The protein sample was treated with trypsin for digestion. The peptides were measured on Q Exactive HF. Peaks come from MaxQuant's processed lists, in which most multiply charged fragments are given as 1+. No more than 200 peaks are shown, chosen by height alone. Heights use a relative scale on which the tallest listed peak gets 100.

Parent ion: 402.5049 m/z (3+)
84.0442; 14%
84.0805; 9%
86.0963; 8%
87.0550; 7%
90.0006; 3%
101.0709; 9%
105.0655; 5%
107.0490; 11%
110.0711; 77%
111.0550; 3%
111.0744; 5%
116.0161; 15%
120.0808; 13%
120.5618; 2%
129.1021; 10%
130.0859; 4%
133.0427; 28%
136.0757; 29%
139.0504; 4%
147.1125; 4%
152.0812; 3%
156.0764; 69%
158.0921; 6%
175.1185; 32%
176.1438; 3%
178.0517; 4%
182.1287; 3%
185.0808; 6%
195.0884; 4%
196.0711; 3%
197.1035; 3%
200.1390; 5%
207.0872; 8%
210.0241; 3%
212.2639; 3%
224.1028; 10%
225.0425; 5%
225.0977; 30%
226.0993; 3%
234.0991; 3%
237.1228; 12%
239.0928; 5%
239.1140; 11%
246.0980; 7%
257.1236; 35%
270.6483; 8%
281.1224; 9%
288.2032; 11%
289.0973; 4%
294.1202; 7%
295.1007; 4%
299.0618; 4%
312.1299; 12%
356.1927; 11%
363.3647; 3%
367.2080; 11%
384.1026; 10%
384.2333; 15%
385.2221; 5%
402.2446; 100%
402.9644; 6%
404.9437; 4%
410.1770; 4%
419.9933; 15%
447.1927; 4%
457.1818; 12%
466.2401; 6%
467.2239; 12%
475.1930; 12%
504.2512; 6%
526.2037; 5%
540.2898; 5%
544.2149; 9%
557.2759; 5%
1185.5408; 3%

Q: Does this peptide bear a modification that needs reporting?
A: Yes, list carbamidomethylation on C6.

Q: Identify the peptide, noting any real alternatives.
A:
1. HSSYSC(cam)QVTH 0.99

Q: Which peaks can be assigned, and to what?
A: y_1 (156.0764), y_2 (257.1236), y_3 (356.1927), b_2 (225.0977), b_3 (312.1299), b_4 (475.1930), y_2-H2O (239.1140), y_4-H2O (466.2401), y_4-NH3 (467.2239), b_2-H2O (207.0872), b_3-H2O (294.1202), b_4-H2O (457.1818), b_5-H2O (544.2149), a_2 (197.1035), C(cam)Q internal (289.0973), immonium Q-NH3 (84.0442), immonium Q (101.0709), immonium H (110.0711), immonium C(cam) (133.0427), immonium Y (136.0757), immonium H iso1 (111.0744), b_2 iso1 (226.0993)

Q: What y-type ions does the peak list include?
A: y1, y2 and y3.

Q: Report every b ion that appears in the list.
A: b2, b3 and b4.

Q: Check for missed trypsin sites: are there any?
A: There are none.